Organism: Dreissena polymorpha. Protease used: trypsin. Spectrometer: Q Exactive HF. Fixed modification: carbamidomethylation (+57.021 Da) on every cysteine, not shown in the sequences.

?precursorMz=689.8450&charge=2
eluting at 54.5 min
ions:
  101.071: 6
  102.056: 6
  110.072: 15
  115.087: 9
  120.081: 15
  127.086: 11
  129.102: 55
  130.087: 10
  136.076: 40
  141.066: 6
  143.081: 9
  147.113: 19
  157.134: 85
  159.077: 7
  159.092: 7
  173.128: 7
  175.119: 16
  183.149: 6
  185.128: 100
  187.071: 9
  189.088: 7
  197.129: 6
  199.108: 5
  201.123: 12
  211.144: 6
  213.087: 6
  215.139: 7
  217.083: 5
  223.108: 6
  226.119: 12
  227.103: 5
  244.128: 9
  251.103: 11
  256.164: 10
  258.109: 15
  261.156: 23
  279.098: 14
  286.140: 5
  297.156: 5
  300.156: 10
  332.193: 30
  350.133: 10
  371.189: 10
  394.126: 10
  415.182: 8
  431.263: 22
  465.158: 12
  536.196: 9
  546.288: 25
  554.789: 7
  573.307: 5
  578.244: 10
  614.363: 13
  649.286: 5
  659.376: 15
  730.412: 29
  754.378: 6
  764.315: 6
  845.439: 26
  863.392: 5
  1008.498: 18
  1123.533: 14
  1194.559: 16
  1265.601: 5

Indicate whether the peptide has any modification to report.
None to report.

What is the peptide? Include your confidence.
LAADYDALDVANK (almost certain)

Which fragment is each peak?
115.087 AA-CO internal, 129.102 y(1)-H2O+, 130.087 y(1)-NH3+, 136.076 imm(Y), 143.081 AA internal, 147.113 y(1)+, 157.134 a(2)+, 159.077 AD-CO internal, 185.128 b(2)+, 187.071 AD internal, 244.128 y(2)-NH3+, 251.103 DY-CO internal, 256.164 b(3)+, 258.109 AAD internal, 261.156 y(2)+, 279.098 DY internal, 286.140 DVA internal, 300.156 DAL internal, 332.193 y(3)+, 350.133 ADY internal, 371.189 b(4)+, 394.126 DYD internal, 415.182 DALD internal, 431.263 y(4)+, 465.158 ADYD internal, 546.288 y(5)+, 649.286 b(6)+, 659.376 y(6)+, 730.412 y(7)+, 845.439 y(8)+, 1008.498 y(9)+, 1123.533 y(10)+, 1194.559 y(11)+, 1265.601 y(12)+

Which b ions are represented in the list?
b2, b3, b4 and b6.